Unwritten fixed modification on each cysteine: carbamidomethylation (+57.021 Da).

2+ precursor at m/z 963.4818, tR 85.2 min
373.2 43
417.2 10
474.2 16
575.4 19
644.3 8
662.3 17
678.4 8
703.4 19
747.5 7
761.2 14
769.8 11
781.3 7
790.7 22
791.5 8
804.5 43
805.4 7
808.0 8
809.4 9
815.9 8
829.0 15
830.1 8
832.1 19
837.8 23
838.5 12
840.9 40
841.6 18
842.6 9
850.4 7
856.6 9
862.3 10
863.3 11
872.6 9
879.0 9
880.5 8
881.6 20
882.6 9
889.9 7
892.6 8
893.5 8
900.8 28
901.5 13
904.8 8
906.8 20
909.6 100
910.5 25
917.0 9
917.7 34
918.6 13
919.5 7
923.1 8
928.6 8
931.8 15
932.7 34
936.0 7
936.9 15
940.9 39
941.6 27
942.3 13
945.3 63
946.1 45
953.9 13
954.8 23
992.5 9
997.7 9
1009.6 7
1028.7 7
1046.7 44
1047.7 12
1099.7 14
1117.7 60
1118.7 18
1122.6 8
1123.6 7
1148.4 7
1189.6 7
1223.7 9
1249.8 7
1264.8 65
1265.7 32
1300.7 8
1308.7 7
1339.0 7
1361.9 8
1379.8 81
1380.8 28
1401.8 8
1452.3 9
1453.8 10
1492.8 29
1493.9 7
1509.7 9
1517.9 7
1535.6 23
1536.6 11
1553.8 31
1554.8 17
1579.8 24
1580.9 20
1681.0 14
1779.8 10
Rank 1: NMTSLDFAEITKTTPEK - firm, 99%
Mods: none; Monoisotopic mass: 1924.9452 Da; Mass error: +2.0 ppm; Explained intensity: 48%; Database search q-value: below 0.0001; From protein: Large ribosomal subunit protein uL2 (rplB, A6QJ89); Protein positions: 15-31; Species: Staphylococcus aureus; Measured neutral mass: 1924.949 Da; Stretches of unproven order: N1-M2, P15-E16
Peak identities:
373.2 → y3+
417.2 → b4-NH3+
474.2 → y4+
575.4 → y5+
644.3 → b6-H2O+
662.3 → b6+
703.4 → y6+
790.7 → y14++
804.5 → y7+
805.4 → y7+ M+1
809.4 → b7+
840.9 → y15++
880.5 → b8+
917.7 → y8+
918.6 → y8+ M+1
954.8 → precursor-H2O++
992.5 → b9-NH3+
1009.6 → b9+
1028.7 → y9-H2O+
1046.7 → y9+
1047.7 → y9+ M+1
1117.7 → y10+
1118.7 → y10+ M+1
1122.6 → b10+
1123.6 → b10+ M+1
1223.7 → b11+
1264.8 → y11+
1265.7 → y11+ M+1
1379.8 → y12+
1380.8 → y12+ M+1
1492.8 → y13+
1493.9 → y13+ M+1
1553.8 → b14+
1554.8 → b14+ M+1
1579.8 → y14+
1580.9 → y14+ M+1
1681.0 → y15+
1779.8 → b16+

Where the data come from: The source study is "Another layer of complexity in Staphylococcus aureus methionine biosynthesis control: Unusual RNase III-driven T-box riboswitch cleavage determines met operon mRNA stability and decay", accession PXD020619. Species sampled: Staphylococcus aureus subsp. aureus str. Newman. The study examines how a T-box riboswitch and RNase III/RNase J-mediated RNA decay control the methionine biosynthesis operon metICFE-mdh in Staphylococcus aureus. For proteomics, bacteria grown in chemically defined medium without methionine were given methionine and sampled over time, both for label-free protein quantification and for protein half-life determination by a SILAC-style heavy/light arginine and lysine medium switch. Sample conditions: strain: Newman; material: cells; medium: chemically defined medium without methionine; treatment: methionine addition after methionine deprivation; dose: 10 mM methionine; time: 240 min after methionine addition; method: Orbitrap Elite, label-free. Proteins were proteolysed with trypsin. Spectra were acquired by CID fragmentation. Fragment m/z values are accurate only to about 0.5.